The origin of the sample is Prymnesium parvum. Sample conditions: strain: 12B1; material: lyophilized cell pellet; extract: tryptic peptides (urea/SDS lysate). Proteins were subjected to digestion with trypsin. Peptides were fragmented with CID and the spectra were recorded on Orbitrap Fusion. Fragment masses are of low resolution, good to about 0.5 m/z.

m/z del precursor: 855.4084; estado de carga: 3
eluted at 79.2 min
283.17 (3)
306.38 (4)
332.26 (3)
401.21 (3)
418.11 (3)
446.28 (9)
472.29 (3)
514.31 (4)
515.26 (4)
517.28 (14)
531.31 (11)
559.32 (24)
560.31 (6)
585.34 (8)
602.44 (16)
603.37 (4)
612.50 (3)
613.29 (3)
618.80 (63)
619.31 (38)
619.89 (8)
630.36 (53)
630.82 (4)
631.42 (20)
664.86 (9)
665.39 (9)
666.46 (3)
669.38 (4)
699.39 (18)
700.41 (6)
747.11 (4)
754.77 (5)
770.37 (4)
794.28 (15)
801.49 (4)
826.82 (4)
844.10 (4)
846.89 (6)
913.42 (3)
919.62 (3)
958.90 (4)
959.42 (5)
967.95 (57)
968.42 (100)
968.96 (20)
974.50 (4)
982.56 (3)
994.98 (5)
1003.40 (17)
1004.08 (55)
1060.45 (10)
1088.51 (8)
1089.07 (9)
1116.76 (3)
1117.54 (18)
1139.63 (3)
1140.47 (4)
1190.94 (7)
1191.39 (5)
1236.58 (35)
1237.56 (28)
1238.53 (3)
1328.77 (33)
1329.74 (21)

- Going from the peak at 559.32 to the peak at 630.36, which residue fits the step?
  The separation is 71.04, consistent with alanine (A) at residue mass 71.04.

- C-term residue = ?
  Arginine, i.e. R.

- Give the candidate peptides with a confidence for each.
  1. AIFGGLAPGKPM(+15.99)ATPPSNYEGGEMR (near certain)

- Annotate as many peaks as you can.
  332.26 b3
446.28 b5
531.31 y5-H2O
559.32 b6
560.31 b6 13C
602.44 a7
618.80 y11^2+
630.36 b7
664.86 b14^2+
699.39 a8
794.28 y23^3+
826.82 y15^2+
919.62 y17^2+
968.42 y18^2+
1003.40 y19^2+
1060.45 y20^2+
1088.51 y21^2+
1236.58 y11
1237.56 y11 13C
1328.77 b14
1329.74 b14 13C

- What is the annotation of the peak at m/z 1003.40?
  m/z 1003.40 is assigned as y19^2+, that is, the last 19 residues (APGKPMATPPSNYEGGEMR), charge 2+.

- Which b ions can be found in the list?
  b3, b5, b6, b7 and b14.

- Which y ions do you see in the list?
  y11, y15, y17, y18, y19, y20, y21 and y23.